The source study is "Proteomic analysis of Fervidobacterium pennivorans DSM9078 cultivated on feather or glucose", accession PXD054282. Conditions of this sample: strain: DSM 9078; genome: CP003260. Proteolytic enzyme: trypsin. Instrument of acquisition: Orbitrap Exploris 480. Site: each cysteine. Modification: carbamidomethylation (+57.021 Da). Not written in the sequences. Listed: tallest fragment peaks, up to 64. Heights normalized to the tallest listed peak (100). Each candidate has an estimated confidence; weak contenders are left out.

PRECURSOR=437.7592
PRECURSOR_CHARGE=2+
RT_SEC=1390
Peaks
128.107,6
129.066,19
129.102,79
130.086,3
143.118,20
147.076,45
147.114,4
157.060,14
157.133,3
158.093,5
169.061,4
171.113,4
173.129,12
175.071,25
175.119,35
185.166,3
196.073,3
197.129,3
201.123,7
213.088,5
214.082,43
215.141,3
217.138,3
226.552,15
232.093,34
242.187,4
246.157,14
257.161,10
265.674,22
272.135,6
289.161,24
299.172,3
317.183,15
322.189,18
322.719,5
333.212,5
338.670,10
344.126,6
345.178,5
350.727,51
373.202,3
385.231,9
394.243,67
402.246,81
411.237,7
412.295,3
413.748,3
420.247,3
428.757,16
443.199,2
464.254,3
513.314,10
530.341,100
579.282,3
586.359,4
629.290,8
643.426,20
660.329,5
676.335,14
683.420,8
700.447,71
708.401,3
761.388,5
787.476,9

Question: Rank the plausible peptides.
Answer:
- SSGLKINR	0.99

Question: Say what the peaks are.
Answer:
| m/z | ion |
|---|---|
| 175.119 | y1 |
| 289.161 | y2 |
| 402.246 | y3 |
| 530.341 | y4 |
| 265.674 | y4^2 |
| 643.426 | y5 |
| 700.447 | y6 |
| 350.727 | y6^2 |
| 787.476 | y7 |
| 394.243 | y7^2 |
| 175.071 | b2 |
| 232.093 | b3 |
| 345.178 | b4 |
| 586.359 | b6 |
| 158.093 | y1-NH3 |
| 272.135 | y2-NH3 |
| 513.314 | y4-NH3 |
| 257.161 | y4-NH3^2 |
| 683.420 | y6-NH3 |
| 157.060 | b2-H2O |
| 214.082 | b3-H2O |
| 147.076 | a2 |
| 317.183 | a4 |
| 428.757 | precursor-H2O^2 |
| 143.118 | GL-CO internal |
| 171.113 | GL internal |
| 242.187 | LK internal |
| 412.295 | GLKI internal |

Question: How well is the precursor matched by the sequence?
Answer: The theoretical m/z is 437.7589, which gives an error of +0.7 ppm.

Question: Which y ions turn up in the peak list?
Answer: y1, y2, y3, y4, y5, y6 and y7.

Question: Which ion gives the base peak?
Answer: The m/z 530.341 peak is y4, meaning the last 4 residues (KINR), charge 1+.

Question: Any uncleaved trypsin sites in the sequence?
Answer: 1 missed, following K5.